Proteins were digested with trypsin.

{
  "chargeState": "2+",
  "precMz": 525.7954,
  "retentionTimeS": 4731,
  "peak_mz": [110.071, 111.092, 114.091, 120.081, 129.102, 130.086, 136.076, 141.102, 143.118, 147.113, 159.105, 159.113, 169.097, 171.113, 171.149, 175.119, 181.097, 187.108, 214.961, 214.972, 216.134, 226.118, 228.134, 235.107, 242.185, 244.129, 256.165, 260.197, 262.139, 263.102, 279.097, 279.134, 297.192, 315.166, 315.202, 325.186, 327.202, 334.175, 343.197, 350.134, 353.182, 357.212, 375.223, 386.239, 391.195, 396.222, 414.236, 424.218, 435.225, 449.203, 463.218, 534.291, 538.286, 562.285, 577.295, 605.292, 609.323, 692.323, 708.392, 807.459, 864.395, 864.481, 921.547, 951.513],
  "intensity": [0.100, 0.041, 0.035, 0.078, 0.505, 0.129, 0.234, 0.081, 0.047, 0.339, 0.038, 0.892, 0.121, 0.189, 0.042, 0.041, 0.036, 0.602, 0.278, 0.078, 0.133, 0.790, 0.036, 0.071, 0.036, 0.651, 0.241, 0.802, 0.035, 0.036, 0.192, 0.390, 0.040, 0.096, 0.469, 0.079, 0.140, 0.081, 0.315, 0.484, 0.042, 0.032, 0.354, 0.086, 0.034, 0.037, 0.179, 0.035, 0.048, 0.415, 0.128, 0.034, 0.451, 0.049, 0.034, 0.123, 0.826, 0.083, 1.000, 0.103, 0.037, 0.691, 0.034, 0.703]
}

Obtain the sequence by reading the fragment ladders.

For precursor m/z 525.7954 and charge 2+: neutral mass 1049.576 Da.

With water plus a proton (19.018) as the starting point, the y ladder from the C-terminus reads:
y1 147.113: +128.095 = K
y2 260.197: +113.084 = L/I
y3 375.223: +115.026 = D
y4 538.286: +163.063 = Y
y5 609.323: +71.037 = A
y6 708.392: +99.069 = V
y7 807.459: +99.067 = V
y8 864.481: +57.022 = G
y9 951.513: +87.032 = S
MH+ - last y ion: 99.07 = V

Beginning at a proton (1.007), read the b ions from the N-terminus:
b2 187.108: +186.101 = perhaps S + V (order unknown)
b3 244.129: +57.021 = G
b4 343.197: +99.068 = V

VSGVVAYDIK, calculated mass 1049.576 Da, is the peptide that was matched. Caveat: nothing in these steps tells L from I.

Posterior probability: 99%
Identified fragments:
129.102 y1-H2O
130.086 y1-NH3
136.076 imm(Y)
143.118 VA-CO internal
147.113 y1
159.113 a2
169.097 b2-H2O
171.113 VA internal
187.108 b2
216.134 a3
226.118 b3-H2O
235.107 AY internal
242.185 y2-H2O
244.129 b3
256.165 GVV internal
260.197 y2
279.097 YD internal
315.202 a4
325.186 b4-H2O
327.202 GVVA internal
334.175 VAY internal
343.197 b4
350.134 AYD internal
357.212 y3-H2O
375.223 y3
449.203 VAYD internal
463.218 AYDI internal
538.286 y4
609.323 y5
708.392 y6
807.459 y7
864.481 y8
951.513 y9